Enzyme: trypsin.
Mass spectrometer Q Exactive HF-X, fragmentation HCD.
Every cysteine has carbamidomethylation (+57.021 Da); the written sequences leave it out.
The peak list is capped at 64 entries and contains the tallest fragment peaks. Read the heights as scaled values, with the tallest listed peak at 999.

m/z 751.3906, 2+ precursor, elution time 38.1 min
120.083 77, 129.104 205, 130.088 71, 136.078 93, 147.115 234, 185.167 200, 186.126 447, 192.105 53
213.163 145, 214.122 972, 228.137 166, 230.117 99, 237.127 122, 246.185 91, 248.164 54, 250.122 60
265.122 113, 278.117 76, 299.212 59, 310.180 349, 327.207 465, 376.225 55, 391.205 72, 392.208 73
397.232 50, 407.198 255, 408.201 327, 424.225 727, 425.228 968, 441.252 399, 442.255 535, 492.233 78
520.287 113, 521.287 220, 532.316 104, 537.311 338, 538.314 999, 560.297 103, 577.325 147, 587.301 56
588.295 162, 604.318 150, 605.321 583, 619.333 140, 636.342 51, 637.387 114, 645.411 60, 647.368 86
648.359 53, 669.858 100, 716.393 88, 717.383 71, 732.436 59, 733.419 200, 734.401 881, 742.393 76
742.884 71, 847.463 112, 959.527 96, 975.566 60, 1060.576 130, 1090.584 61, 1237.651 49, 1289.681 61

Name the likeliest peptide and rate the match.
YTFDKDSGTLQVK
Match confidence: secure, 99%
Alternatives: -

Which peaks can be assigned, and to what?
120.083 imm F, 129.104 y1-H2O, 130.088 y1-NH3, 136.078 imm Y, 147.115 y1, 237.127 a2, 246.185 y2, 265.122 b2, 619.333 y11++, 669.858 y12++, 732.436 y7, 742.393 precursor-H2O++, 742.884 precursor-NH3++, 847.463 y8, 975.566 y9, 1090.584 y10, 1237.651 y11
Probable second peptide in the scan: VITQTGEQLGVQTK [z=2] - 213.163 b2, 248.164 y2, 376.225 y3, 532.316 y5, 959.527 y9, 1060.576 y10, 1289.681 y12